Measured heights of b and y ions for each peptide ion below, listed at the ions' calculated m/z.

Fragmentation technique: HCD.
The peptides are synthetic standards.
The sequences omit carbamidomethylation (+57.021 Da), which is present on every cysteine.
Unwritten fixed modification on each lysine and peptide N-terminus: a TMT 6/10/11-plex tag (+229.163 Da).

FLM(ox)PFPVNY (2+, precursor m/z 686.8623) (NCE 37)
182.081	50	y1
296.124	120	y2
377.239	120	b1
490.323	440	b2
492.245	70	y4
637.358	999	b3
734.411	40	b4
881.479	290	b5
1077.600	20	b7

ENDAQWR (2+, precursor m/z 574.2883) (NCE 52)
175.119	559	y1
359.213	190	b1
361.198	100	y2
473.256	230	b2
489.257	30	y3
588.283	999	b3
659.320	150	b4
675.321	10	y5
787.378	30	b5
789.364	20	y6

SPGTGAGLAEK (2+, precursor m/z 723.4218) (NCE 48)
317.202	999	b1
376.276	609	y1
414.255	20	b2
471.276	110	b3
505.318	230	y2
572.324	70	b4
576.355	270	y3
629.346	100	b5
689.440	60	y4
700.383	60	b6
746.461	120	y5
757.404	150	b7
817.498	40	y6
870.488	50	b8
874.520	60	y7
941.525	20	b9
975.567	30	y8
1032.589	30	y9
1070.568	10	b10
1129.641	70	y10

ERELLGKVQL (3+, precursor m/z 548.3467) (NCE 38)
132.102	220	y1
258.161	190	b2++
260.160	150	y2
322.682	999	b3++
379.224	350	b4++
435.766	270	b5++
464.277	100	b6++
642.906	549	b7++
644.357	140	b3
692.440	350	b8++
716.487	100	y4
756.469	200	b9++
773.508	579	y5
870.525	60	b5
886.592	160	y6
927.546	100	b6
999.676	90	y7

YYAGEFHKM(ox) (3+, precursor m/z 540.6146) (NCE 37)
330.689	120	y3++
393.234	150	b1
404.223	40	y4++
523.311	170	y2
532.773	10	y7++
549.266	70	b7++
556.297	220	b2
614.305	20	y8++
627.334	190	b3
660.370	50	y3
684.355	390	b4
807.438	10	y4
813.398	999	b5
960.466	460	b6
1097.525	20	b7

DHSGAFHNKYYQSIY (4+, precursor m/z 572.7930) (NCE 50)
182.081	450	y1
241.632	270	b2++
285.148	220	b3++
313.658	649	b4++
327.830	30	b7+++
345.197	999	b1
349.177	509	b5++
365.844	50	b8+++
422.711	80	b6++
482.256	360	b2
484.930	120	b9+++
491.241	140	b7++
548.262	110	b8++
569.288	140	b3
626.310	320	b4
697.347	569	b5
844.415	300	b6

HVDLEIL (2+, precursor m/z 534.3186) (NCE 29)
132.102	60	y1
245.186	140	y2
347.708	220	b4++
367.229	30	b1
412.229	949	b5++
466.298	40	b2
468.771	90	b6++
581.324	170	b3
694.409	130	b4
823.451	999	b5
936.535	80	b6

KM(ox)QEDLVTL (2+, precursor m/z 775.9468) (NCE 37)
132.102	31	y1
233.150	138	y2
496.286	46	b4++
553.799	999	b5++
587.428	46	b1
610.341	446	b6++
659.876	184	b7++
710.400	31	b8++
1106.592	31	b5
1219.676	15	b6

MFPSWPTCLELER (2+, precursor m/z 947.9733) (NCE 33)
175.119	290	y1
304.162	30	y2
361.211	979	b1
417.246	160	y3
508.279	999	b2
546.288	40	y4
602.295	20	y9++
605.332	40	b3
659.372	40	y5
692.364	170	b4
694.337	50	y11++
767.872	70	y12++
819.403	40	y6
878.443	310	b5
1017.503	430	y8
1076.544	40	b7
1203.583	80	y9
1290.615	70	y10
1387.667	589	y11
1478.701	50	b10
1534.736	180	y12
1720.828	30	b12

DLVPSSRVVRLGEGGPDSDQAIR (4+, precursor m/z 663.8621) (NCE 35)
175.119	999	y1
288.203	105	y2
345.197	631	b1
359.240	158	y3
446.940	105	b10+++
451.222	263	y8++
458.281	683	b2
479.733	53	y9++
487.299	999	y4
492.787	158	b7++
546.656	210	b13+++
557.350	736	b3
565.663	105	b14+++
584.670	158	b15+++
591.856	53	b9++
602.326	105	y5
638.005	53	y18+++
655.364	999	b17+++
684.374	105	b18+++
689.358	526	y6
699.366	105	y20+++
722.717	999	b19+++
765.403	263	b20+++
770.084	210	y22+++
785.403	53	y15++
789.082	158	b21+++
804.385	158	y7
826.776	53	b22+++
834.937	105	y16++
901.437	105	y8
1015.480	105	y10

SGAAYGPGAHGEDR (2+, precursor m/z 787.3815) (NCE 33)
175.119	999	y1
290.146	360	y2
317.202	230	b1
445.261	480	b3
476.210	150	y4
516.298	500	b4
549.780	180	b10++
613.269	150	y5
642.812	150	b12++
679.361	390	b5
700.326	250	b13++
736.383	360	b6
838.380	190	y8
890.457	160	b8
895.402	450	y9
961.494	250	b9
1058.465	250	y10
1129.502	200	y11
1257.561	290	y13
1399.644	370	b13

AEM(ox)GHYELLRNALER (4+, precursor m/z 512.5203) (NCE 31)
175.119	357	y1
301.207	89	b1
304.162	54	y2
379.717	36	y6++
386.186	268	b5++
417.246	71	y3
430.250	303	b2
467.718	54	b6++
471.925	303	y11+++
482.585	36	b10+++
488.283	71	y4
490.932	71	y12+++
492.801	285	y8++
532.239	125	b7++
539.944	36	y13+++
544.279	54	b12+++
557.322	518	y9++
577.285	71	b3
581.973	18	b13+++
588.781	54	b8++
602.326	89	y5
624.987	36	b14+++
634.307	125	b4
638.854	999	y10++
707.383	89	y11++
735.894	71	y12++

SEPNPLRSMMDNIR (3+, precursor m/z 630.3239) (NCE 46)
175.119	789	y1
288.203	100	y2
317.202	350	b1
402.246	609	y3
446.245	999	b2
512.293	50	b7++
543.298	200	b3
555.809	50	b8++
568.289	50	y9++
621.329	40	b9++
648.313	120	y5
657.341	949	b4
686.849	40	b10++
722.363	100	y12++
744.363	220	b11++
779.354	150	y6
801.384	70	b12++
866.386	360	y7

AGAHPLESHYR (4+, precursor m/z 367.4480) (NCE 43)
175.119	370	y1
238.124	120	y3++
281.640	30	y4++
283.666	80	b4++
301.207	380	b1
338.182	350	y2
358.229	999	b2
429.266	759	b3
475.241	90	y3
562.273	190	y4
566.325	160	b4
691.316	160	y5
804.400	110	y6